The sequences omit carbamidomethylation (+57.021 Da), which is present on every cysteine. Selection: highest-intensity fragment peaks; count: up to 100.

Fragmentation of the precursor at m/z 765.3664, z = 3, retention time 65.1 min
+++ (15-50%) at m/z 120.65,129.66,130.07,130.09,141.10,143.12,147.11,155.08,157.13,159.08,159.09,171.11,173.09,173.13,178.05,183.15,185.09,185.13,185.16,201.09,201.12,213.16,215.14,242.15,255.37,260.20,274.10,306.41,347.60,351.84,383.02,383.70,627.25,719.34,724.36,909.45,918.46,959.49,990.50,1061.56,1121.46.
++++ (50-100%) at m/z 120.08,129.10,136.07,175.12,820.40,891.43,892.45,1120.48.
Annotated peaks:
147.11: y1 +K
260.20: y2 +I
719.34: y6
820.40: y7 +T
891.43: y8 +A
990.50: y9 +V
274.10: b3 +SGE
1120.48: b11
129.10: y1-H2O
130.09: y1-NH3
242.15: internal AVA
Peptide matches:
  SGETEDTTIADLAVATNCGQIK	fairly high, 90%
Calculated mass: 2293.0744 Da; Matched intensity: 29%; Bonds covered: 8 of 21; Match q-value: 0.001; Observed mass: 2293.077 Da

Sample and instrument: Sample conditions: material: tomb wall material. Digestion was done with trypsin. MS/MS acquired on Orbitrap Exploris 480.